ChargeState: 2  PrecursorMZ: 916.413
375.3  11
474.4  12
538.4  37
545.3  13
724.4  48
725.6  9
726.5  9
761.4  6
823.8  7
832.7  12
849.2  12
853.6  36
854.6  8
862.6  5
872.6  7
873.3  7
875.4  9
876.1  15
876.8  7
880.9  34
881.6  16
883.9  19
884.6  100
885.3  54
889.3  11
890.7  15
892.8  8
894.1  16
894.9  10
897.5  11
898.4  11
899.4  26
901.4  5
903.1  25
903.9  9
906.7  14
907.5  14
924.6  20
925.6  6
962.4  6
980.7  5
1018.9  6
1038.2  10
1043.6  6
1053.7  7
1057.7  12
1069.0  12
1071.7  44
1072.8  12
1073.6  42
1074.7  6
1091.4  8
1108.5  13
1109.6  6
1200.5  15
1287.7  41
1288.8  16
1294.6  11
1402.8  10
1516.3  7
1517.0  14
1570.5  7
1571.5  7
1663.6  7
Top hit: APM[+15.9949]NDSEFAEWYLSR
Assignment confidence: confident
PTMs: oxidation on M3; Formula: C81H114N20O27S; Matched intensity: 45%; Bond coverage: 13 of 14; Taxon: Mus musculus; Observed mass: 1830.811 Da; Specificity: one end was not made by the enzyme
Peaks accounted for: 375.3 y3, 538.4 y4, 724.4 y5, 853.6 y6, 924.6 y7, 1071.7 y8, 1200.5 y9, 1287.7 y10, 1402.8 y11, 1517.0 y12, 1663.6 y13, 832.7 y13^2, 880.9 y14^2, 545.3 b5, 761.4 b7, 1108.5 b10, 1294.6 b11, 1570.5 b13, 1053.7 y8-H2O, 962.4 b9-NH3, 1091.4 b10-NH3, 725.6 y5 iso1, 854.6 y6 iso1, 925.6 y7 iso1, 1072.8 y8 iso1, 1109.6 b10 iso1, 1288.8 y10 iso1, 1571.5 b13 iso1

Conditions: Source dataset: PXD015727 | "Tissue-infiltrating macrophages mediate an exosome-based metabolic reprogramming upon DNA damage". This sample is of Mus musculus origin. Sample details: run type: fraction series; material: bone marrow-derived macrophage conditioned medium; medium: serum-free medium; time: 24 hours culture; extract: SDS-PAGE gel slices, in-gel trypsin digest. Peptides were produced with trypsin as the protease. Analysis was carried out on LTQ Orbitrap. Fragments were measured at unit resolution, so match them within 0.5 m/z.